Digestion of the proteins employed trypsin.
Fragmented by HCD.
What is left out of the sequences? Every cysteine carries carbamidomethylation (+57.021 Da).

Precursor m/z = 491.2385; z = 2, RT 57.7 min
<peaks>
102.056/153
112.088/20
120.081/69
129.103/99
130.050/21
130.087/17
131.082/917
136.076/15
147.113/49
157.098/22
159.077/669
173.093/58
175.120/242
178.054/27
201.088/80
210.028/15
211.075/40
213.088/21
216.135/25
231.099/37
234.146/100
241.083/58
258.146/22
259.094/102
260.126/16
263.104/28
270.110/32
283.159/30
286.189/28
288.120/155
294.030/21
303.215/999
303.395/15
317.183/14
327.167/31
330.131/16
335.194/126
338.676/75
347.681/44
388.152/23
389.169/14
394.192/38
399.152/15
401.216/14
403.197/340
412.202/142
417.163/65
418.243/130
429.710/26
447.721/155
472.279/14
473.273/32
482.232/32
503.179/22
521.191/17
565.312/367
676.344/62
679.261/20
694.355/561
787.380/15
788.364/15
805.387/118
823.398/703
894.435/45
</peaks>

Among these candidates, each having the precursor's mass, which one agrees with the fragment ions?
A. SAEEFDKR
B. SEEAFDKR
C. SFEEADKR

Answer: A, SAEEFDKR.

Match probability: 99%
Peaks accounted for: 175.12 -> y1, 303.22 -> y2, 418.24 -> y3, 565.31 -> y4, 283.16 -> y4^2, 694.36 -> y5, 347.68 -> y5^2, 823.40 -> y6, 412.20 -> y6^2, 894.44 -> y7, 447.72 -> y7^2, 159.08 -> b2, 288.12 -> b3, 417.16 -> b4, 679.26 -> b6, 286.19 -> y2-NH3, 401.22 -> y3-NH3, 676.34 -> y5-H2O, 338.68 -> y5-H2O^2, 805.39 -> y6-H2O, 403.20 -> y6-H2O^2, 270.11 -> b3-H2O, 399.15 -> b4-H2O, 131.08 -> a2, 260.13 -> a3, 389.17 -> a4, 482.23 -> precursor-H2O^2, 173.09 -> internal AE-CO, 201.09 -> internal AE, 231.10 -> internal EE-CO, 241.08 -> internal EE-H2O, 259.09 -> internal EE, 263.10 -> internal FD, 330.13 -> internal AEE, 521.19 -> internal EEFD, 102.06 -> immonium E, 112.09 -> immonium R-NH3, 120.08 -> immonium F